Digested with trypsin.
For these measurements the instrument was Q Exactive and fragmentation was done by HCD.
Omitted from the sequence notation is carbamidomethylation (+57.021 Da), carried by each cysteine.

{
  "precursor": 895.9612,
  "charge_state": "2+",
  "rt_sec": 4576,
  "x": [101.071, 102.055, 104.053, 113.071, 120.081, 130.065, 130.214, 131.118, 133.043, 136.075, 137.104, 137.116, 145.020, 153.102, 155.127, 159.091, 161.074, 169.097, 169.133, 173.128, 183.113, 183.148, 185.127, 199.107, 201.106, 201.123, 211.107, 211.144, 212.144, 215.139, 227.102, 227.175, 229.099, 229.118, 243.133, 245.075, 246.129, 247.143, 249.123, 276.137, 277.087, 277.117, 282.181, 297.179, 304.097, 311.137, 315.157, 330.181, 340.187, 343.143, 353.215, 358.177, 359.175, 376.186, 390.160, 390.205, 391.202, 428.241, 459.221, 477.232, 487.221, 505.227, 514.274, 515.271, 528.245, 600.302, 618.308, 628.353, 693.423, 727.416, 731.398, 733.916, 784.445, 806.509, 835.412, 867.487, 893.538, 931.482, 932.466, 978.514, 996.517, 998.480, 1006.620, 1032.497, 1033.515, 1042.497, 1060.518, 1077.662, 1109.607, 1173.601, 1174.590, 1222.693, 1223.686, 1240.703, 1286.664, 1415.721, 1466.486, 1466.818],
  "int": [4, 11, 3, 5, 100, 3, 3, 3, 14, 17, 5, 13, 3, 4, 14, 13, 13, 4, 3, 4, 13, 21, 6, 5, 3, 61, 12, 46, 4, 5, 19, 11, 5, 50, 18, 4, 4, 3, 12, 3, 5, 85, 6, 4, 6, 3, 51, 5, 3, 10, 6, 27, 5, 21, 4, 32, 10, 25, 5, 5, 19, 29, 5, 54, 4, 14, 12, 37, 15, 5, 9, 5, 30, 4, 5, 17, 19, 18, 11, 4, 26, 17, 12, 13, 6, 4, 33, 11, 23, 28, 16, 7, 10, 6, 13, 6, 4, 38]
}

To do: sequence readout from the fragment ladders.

At charge 2+, a precursor m/z of 895.9612 gives a neutral mass of 1789.908 Da.

y series, read from the C-terminus, beginning at water plus a proton (19.018):
y1 155.127: +136.109 = K(+8.01)
y2 315.157: +160.030 = C(+57.02)
y3 428.241: +113.084 = L/I
y4 515.271: +87.030 = S
y5 628.353: +113.082 = L/I
y6 727.416: +99.063 = V
y7 784.445: +57.029 = G
y8 931.482: +147.037 = M(+15.99)
y9 1060.518: +129.036 = E
y10 1173.601: +113.083 = L/I
y12 1415.721: +242.120 = tentatively E + L/I, or K + N, or N + Q, order unknown
Mass difference, last y ion to MH+: 375.19 = unidentified residues

b series, read from the N-terminus, starting from a proton (1.007):
b2 229.118: +228.111 = tentatively D + L/I, or E + V, or M + P, order unknown
b3 376.186: +147.068 = F
b4 505.227: +129.041 = E
b5 618.308: +113.081 = L/I
b6 731.398: +113.090 = L/I

Together the steps give [gap 228.111]FELLEM[Oxidation]GVLSLCK[Label:13C(6)15N(2)], with each open stretch written as its mass. L stands for leucine or isoleucine, which have the same mass.

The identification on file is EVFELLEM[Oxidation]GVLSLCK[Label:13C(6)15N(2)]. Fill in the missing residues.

- EV: calculated 228.111, observed 228.111
Peptide mass: 1789.909 Da (calculated).

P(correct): 99%
Fragment assignments:
102.055,a1
104.053,immonium M
120.081,immonium F
133.043,immonium C(cam)
137.116,y1-H2O
155.127,y1
201.123,a2
211.107,b2-H2O
215.139,int EL-CO
227.175,int LL
229.118,b2
243.133,int EL
247.143,int VF
249.123,int FE-CO
277.117,int FE
315.157,y2
358.177,b3-H2O
376.186,b3
428.241,y3
477.232,a4
487.221,b4-H2O
505.227,b4
515.271,y4
600.302,b5-H2O
618.308,b5
628.353,y5
727.416,y6
731.398,b6
784.445,y7
867.487,y8-CH4SO
931.482,y8
996.517,y9-CH4SO
1042.497,y9-H2O
1060.518,y9
1109.607,y10-CH4SO
1173.601,y10
1222.693,y11-CH4SO
1223.686,y11-CH4SO+i
1415.721,y12